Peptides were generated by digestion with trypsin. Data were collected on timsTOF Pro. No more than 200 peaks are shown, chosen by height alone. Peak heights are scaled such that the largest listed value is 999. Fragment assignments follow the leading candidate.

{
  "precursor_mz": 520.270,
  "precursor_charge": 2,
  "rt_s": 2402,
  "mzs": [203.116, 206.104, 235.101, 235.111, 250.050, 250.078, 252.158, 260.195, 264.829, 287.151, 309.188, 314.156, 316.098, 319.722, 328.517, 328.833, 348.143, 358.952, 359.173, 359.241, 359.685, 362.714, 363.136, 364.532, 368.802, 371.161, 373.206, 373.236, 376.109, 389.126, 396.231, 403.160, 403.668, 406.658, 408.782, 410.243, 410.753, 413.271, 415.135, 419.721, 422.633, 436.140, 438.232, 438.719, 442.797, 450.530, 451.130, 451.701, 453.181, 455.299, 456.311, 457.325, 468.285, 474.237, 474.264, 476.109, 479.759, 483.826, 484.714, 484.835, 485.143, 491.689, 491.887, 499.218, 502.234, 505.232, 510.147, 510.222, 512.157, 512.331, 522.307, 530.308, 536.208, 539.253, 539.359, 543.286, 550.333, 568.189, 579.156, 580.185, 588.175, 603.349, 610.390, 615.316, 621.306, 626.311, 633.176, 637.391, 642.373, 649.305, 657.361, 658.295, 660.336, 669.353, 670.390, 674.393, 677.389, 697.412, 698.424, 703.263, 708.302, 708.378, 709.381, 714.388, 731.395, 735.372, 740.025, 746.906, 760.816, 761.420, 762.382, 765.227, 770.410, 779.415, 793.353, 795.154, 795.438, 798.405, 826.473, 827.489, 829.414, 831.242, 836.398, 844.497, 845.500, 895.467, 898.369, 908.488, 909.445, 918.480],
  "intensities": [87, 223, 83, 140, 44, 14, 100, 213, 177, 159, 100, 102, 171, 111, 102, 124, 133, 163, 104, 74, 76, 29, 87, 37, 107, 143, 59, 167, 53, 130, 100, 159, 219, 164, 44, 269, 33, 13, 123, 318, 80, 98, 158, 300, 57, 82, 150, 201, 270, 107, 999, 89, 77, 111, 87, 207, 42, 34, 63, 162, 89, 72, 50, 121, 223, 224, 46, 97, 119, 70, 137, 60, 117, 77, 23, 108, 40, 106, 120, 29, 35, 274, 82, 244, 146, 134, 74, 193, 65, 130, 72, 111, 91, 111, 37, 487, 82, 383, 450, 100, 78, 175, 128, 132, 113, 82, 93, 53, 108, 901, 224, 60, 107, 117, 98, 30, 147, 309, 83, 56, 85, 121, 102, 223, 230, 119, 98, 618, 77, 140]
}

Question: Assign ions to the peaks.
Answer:
y4	456.31
y7	761.42
y8	908.49
y6	674.39
y5	603.35
int(FSAM(ox))	453.18
y2	260.20
int(SAM(ox)P)	403.16
y6-64	610.39
y6-17	657.36

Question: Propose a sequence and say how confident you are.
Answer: {"MFSAM(ox)PVIK": "99%"}

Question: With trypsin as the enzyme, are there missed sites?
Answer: The peptide contains none.

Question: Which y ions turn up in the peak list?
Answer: y2, y4, y5, y6, y7 and y8.

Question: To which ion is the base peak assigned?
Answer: That's y4 at m/z 456.311, in other words the last 4 residues (PVIK), charge 1+.